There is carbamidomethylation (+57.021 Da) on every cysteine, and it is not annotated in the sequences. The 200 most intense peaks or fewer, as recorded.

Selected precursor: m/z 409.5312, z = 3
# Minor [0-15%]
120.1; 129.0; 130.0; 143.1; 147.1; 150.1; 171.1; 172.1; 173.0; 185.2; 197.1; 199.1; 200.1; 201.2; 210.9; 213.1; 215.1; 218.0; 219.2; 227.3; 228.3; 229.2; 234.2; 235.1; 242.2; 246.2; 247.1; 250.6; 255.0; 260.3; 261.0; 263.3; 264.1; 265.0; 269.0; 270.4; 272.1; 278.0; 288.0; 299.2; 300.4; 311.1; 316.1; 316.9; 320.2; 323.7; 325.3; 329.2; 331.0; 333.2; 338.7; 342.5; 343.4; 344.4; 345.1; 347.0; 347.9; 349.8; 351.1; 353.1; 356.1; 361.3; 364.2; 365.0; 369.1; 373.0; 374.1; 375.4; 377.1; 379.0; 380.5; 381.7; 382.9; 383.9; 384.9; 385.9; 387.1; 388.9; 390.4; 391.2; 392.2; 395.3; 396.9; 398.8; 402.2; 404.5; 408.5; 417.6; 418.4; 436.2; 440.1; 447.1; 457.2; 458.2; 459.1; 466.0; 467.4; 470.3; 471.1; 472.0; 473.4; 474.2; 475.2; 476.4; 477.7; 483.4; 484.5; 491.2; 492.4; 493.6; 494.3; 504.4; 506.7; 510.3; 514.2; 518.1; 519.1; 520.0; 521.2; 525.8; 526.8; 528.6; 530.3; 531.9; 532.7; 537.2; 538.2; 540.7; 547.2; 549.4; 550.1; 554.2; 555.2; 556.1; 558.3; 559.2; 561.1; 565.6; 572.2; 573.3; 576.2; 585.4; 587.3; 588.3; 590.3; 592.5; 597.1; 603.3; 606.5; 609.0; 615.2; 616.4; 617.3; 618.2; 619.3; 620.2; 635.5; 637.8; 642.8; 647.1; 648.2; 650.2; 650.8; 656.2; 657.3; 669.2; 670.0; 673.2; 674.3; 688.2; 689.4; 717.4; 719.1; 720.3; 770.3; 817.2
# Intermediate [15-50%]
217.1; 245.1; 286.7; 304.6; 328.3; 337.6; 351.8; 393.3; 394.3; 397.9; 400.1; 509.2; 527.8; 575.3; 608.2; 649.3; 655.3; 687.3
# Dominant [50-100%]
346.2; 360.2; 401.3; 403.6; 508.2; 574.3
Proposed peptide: GDRQDFDFVK - firm, 99%
Modified residues: none
Chemical formula: C54H79N15O18
Mass error: -0.8 ppm
Cleavages seen: 6 of 9
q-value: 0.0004
Order not fixed by the main ion series: G1-D2, R3-Q4, F8-V9
Peak identities: 120.1 immonium F | 147.1 y1 | 173.0 b2 | 286.7 b5^2 | 328.3 y5^2 | 351.1 b6-18^2 | 360.2 b6^2 | 385.9 y6^2 | 393.3 y3 | 403.6 parent-18^3 | 457.2 b4 | 508.2 y4 | 509.2 y4 iso1 | 527.8 y8^2 | 572.2 b5 | 573.3 b5 iso1 | 655.3 y5 | 656.2 y5 iso1 | 770.3 y6

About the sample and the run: Peptides were generated by digestion with trypsin. Which fragmentation method? CID. Fragment tolerance: 0.5 m/z.